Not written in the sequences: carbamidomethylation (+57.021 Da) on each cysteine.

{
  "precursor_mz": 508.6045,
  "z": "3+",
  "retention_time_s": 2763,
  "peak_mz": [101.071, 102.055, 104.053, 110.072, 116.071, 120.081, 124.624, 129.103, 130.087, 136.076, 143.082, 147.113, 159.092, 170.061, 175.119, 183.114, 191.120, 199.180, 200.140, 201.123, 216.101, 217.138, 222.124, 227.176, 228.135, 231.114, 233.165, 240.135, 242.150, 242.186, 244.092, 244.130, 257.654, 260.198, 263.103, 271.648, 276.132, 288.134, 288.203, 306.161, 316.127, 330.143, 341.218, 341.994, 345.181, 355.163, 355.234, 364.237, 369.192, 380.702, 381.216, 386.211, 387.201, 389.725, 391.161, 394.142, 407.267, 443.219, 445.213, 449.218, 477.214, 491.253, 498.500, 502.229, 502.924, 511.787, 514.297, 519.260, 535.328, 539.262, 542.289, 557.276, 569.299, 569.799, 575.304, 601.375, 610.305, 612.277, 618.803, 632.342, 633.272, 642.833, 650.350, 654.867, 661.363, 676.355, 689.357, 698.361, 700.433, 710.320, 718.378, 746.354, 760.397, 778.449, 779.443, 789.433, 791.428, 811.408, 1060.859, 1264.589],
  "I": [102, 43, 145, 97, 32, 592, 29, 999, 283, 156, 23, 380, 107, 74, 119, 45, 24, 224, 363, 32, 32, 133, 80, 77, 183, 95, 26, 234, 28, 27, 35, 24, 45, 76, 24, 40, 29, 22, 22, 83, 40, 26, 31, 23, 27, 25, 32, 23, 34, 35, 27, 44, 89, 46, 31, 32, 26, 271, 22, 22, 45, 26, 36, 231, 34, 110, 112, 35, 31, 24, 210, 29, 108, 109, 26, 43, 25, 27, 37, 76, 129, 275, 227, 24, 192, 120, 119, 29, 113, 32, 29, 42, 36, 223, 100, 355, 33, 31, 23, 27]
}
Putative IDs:
1) [-17.0265]-QKFDMIKDQFLK	confident
Calculated monoisotopic mass: 1522.7854 Da | Precursor error: +4.1 ppm | Backbone bonds with an ion: 10 of 11 | Protein's organism: Homo sapiens
Peak identities: Imm-Q at 101.071; Imm-M at 104.053; Imm-F at 120.081; y1-H2O at 129.103; y1-NH3 at 130.087; y1 at 147.113; b2-H2O at 222.124; b2 at 240.135; y2-H2O at 242.186; y2 at 260.198; b3-H2O at 369.192; y6-NH3 2+ at 381.216; b3 at 387.201; y6 2+ at 389.725; int(DQF) at 391.161; int(FDM) at 394.142; y3 at 407.267; b4 at 502.229; p-NH3 3+ at 502.924; y8 2+ at 511.787; int(KDQF) at 519.260; y4 at 535.328; y9 2+ at 569.299; y9 2+ isotope at 569.799; y5-H2O at 632.342; b5 at 633.272; y10 2+ at 642.833; y5 at 650.350; b11 2+ at 689.357; y11-NH3 2+ at 698.361; b6 at 746.354; y6 at 778.449; b10 at 1264.589

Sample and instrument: Source organism: Homo sapiens. The sample: strain: HEK293T; medium: DMEM with 10% fetal calf serum and 2 mM glutamine; method: Q Exactive, HCD, label-free. The protease here was trypsin. Ions fragmented via HCD.